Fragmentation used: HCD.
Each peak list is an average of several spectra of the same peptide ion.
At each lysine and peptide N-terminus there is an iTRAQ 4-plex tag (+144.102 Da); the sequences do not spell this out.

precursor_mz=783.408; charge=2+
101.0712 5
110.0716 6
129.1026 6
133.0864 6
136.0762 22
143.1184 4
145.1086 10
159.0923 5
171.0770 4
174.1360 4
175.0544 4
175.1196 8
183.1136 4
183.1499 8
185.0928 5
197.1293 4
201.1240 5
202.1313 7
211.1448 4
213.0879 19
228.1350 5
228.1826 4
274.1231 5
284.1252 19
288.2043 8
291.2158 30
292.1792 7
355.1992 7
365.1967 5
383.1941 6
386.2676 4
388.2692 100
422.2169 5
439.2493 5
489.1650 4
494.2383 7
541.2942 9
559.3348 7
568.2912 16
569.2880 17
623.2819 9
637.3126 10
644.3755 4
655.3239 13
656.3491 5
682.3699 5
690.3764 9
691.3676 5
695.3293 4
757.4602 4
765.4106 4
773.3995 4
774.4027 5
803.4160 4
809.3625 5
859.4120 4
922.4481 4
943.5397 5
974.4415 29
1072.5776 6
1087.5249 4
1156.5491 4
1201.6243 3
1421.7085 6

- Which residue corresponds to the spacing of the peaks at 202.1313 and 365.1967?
  A residue mass of 163.0633, that of tyrosine (Y), matches the observed gap of 163.0654.

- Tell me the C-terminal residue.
  It is arginine (R).

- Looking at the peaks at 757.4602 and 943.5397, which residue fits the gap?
  Peak-to-peak difference 186.0795; matches tryptophan (W), residue mass 186.0793.

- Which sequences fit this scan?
  - GYEEWLLNEIR (prob. 99%)

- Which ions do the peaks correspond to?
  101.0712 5 n/a
110.0716 6 n/a
129.1026 6 n/a
133.0864 6 n/a
136.0762 22 Y immonium
143.1184 4 n/a
145.1086 10 intact tag
159.0923 5 W immonium
171.0770 4 n/a
174.1360 4 a1
175.0544 4 n/a
175.1196 8 y1
183.1136 4 n/a
183.1499 8 n/a
185.0928 5 n/a
197.1293 4 n/a
201.1240 5 n/a
202.1313 7 b1
211.1448 4 n/a
213.0879 19 n/a
228.1350 5 n/a
228.1826 4 n/a
274.1231 5 n/a
284.1252 19 n/a
288.2043 8 y2
291.2158 30 n/a
292.1792 7 n/a
355.1992 7 n/a
365.1967 5 b2
383.1941 6 n/a
386.2676 4 n/a
388.2692 100 n/a
422.2169 5 n/a
439.2493 5 n/a
489.1650 4 n/a
494.2383 7 b3
541.2942 9 n/a
559.3348 7 n/a
568.2912 16 n/a
569.2880 17 n/a
623.2819 9 b4
637.3126 10 n/a
644.3755 4 y5
655.3239 13 n/a
656.3491 5 n/a
682.3699 5 n/a
690.3764 9 n/a
691.3676 5 n/a
695.3293 4 n/a
757.4602 4 y6
765.4106 4 n/a
773.3995 4 n/a
774.4027 5 parent-18(2+)
803.4160 4 n/a
809.3625 5 b5
859.4120 4 n/a
922.4481 4 b6
943.5397 5 y7
974.4415 29 n/a
1072.5776 6 y8
1087.5249 4 n/a
1156.5491 4 n/a
1201.6243 3 y9
1421.7085 6 n/a